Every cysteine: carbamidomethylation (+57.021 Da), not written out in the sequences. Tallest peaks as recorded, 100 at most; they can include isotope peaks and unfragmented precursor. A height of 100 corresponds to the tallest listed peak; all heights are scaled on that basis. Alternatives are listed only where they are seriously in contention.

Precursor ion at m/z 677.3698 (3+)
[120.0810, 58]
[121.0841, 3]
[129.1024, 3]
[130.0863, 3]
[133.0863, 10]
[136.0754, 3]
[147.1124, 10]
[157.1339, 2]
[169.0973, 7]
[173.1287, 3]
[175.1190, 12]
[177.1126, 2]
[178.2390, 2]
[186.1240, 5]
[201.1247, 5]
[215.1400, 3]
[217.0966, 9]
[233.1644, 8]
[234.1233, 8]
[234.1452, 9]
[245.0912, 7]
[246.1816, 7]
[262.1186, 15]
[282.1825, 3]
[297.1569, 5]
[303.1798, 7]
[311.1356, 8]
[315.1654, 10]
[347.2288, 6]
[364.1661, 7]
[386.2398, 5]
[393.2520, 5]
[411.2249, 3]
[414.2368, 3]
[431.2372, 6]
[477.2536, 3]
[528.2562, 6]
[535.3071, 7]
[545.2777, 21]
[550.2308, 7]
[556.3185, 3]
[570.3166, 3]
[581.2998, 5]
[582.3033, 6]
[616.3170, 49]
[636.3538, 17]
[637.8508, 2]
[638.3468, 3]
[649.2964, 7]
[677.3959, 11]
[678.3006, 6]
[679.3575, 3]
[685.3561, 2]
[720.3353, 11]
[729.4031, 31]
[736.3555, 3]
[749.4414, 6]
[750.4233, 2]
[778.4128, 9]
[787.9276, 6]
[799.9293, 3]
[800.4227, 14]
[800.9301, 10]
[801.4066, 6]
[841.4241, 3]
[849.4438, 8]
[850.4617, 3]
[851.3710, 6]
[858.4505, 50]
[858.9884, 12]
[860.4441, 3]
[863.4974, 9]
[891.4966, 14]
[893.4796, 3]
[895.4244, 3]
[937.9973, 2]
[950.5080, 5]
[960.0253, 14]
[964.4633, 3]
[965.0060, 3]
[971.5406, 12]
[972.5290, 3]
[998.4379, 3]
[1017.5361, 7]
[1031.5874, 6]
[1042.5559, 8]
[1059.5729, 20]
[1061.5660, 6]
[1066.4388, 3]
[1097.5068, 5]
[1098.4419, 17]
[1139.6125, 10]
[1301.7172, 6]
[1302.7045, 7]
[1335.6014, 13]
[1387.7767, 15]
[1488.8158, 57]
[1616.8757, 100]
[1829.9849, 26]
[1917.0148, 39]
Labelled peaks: none made
Best match: unidentified

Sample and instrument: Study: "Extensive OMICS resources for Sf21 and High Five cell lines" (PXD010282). Organisms in this study: Spodoptera frugiperda and Trichoplusia ni. Peptides were produced with trypsin as the protease. Note that fragments of known charge are reported as if singly charged.